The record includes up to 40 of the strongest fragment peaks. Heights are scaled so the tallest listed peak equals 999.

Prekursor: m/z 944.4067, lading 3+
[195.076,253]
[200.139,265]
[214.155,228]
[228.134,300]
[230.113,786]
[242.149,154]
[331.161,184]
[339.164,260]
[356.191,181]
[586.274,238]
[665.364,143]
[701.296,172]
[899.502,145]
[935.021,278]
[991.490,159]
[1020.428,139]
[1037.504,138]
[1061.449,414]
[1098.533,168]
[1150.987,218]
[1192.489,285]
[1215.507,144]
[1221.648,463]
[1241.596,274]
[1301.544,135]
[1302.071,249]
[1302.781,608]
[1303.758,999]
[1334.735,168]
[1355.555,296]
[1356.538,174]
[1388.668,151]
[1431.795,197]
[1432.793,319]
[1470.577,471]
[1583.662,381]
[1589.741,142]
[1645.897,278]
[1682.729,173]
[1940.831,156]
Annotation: 586.274: y5 | 701.296: y6 +D | 1061.449: y9 +SC[Carbamidomethyl]I | 1192.489: y10 +M | 1355.555: y11 +Y | 1470.577: y12 +D | 1583.662: y13 +I | 1682.729: y14 +V | 1940.831: y16 +EE | 1150.987: y19++ +TC[Carbamidomethyl]V | 1215.507: y20++ +E | 1301.544: y22++ +TA | 230.113: b2 +TQ | 331.161: b3 +T | 1020.428: b9 | 200.139: y2-H2O
Call: TQTAETC[Carbamidomethyl]VEEVIDYMSC[Carbamidomethyl]IDHC[Carbamidomethyl]AAK
Match probability: 0.99
Calculated monoisotopic mass: 2830.1918 Da
Mass error: +2.3 ppm
Share of listed intensity explained: 41%
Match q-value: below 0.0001
Measured neutral mass: 2830.198 Da
Likely also present: NLANSFGFDWAYNLQK [z=2] - 228.134: b2 | 665.364: y5 | 1037.504: y8 | 1241.596: y10 | 1388.668: y11 | 1589.741: y13

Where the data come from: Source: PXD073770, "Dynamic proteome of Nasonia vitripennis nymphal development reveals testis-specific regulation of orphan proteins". The sample was obtained from Nasonia vitripennis. Proteolysis was carried out with trypsin. Which instrument? Q Exactive HF.